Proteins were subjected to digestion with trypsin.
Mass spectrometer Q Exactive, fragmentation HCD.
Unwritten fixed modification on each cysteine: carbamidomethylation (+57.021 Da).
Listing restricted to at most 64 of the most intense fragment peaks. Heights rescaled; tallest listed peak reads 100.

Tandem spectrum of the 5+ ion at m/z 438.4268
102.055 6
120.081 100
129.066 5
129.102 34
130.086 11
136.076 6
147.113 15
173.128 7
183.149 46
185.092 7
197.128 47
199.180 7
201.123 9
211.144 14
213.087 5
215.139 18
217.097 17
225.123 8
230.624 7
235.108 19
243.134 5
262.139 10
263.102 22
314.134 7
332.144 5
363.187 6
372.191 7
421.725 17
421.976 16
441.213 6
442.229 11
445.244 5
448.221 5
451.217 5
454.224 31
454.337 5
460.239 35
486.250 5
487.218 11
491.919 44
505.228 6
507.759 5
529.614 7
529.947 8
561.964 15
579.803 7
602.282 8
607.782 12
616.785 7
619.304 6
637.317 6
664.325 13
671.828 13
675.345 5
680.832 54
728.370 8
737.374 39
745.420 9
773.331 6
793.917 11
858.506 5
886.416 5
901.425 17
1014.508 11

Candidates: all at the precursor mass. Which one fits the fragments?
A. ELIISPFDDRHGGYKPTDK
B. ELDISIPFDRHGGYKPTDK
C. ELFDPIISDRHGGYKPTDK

It is C, ELFDPIISDRHGGYKPTDK.

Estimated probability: 0.99
Peak assignments:
a1: 102.055
imm F: 120.081
y1-H2O: 129.102
y1-NH3: 130.086
imm Y: 136.076
y1: 147.113
int(IS-CO): 173.128
int(PI-CO): 183.149
int(DP-CO): 185.092
int(IS): 201.123
int(PI): 211.144
int(DP): 213.087
a2: 215.139
b2-H2O: 225.123
y4(2+): 230.624
int(FD-CO): 235.108
b2: 243.134
y2: 262.139
int(FD): 263.102
int(PTD): 314.134
y3: 363.187
b3-H2O: 372.191
y4-H2O: 442.229
y12(3+): 454.224
y4: 460.239
b4-H2O: 487.218
y13(3+): 491.919
b4: 505.228
y14(3+): 529.614
y14(3+) isotope: 529.947
y15(3+): 561.964
y10(2+): 579.803
b5: 602.282
y11(2+): 637.317
y12-H2O(2+): 671.828
y12(2+): 680.832
y13-H2O(2+): 728.370
y13(2+): 737.374
y14(2+): 793.917